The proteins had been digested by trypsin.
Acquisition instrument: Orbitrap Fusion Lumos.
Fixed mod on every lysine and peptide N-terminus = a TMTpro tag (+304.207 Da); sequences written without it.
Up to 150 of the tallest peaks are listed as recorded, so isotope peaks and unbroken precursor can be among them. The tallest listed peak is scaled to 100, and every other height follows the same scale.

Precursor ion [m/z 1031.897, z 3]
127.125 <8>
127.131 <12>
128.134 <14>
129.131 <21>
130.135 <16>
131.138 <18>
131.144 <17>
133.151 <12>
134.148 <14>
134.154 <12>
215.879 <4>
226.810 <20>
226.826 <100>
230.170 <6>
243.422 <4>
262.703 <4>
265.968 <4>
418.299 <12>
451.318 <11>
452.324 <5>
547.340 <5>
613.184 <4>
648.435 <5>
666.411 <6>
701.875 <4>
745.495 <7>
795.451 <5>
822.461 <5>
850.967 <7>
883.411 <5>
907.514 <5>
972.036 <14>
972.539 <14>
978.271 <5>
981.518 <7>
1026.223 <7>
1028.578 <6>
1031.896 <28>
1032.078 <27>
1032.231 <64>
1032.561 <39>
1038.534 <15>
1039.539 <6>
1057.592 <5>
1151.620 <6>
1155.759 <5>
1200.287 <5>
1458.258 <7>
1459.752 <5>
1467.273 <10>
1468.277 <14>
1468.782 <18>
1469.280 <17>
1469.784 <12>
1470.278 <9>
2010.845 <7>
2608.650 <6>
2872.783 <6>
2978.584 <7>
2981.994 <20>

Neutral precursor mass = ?
The calculation (m/z − 1.00728) × 3 returns 3092.669 Da.

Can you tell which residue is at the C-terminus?
Lysine [K].

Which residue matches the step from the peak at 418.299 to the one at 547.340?
For a gap of 129.041, the match is glutamate (E), with residue mass 129.043.

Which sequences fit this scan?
{"LEFQTSEEKLEIGGEETNK": "99%"}

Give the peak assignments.
127.125 reporter ion
127.131 reporter ion
128.134 reporter ion
129.131 reporter ion
130.135 reporter ion
131.138 reporter ion
131.144 reporter ion
133.151 reporter ion
134.148 reporter ion
134.154 reporter ion
418.299 b1
451.318 y1
452.324 y1 iso1
547.340 b2
666.411 y3
795.451 y4
822.461 b4
850.967 b9(2+)
907.514 b10(2+)
972.036 b11(2+)
972.539 b11(2+) iso1
981.518 y6
1026.223 precursor-17(3+)
1028.578 b12(2+)
1031.896 precursor(3+)
1032.231 precursor(3+) iso1
1032.561 precursor(3+) iso2
1038.534 y7
1039.539 y7 iso1
1151.620 y8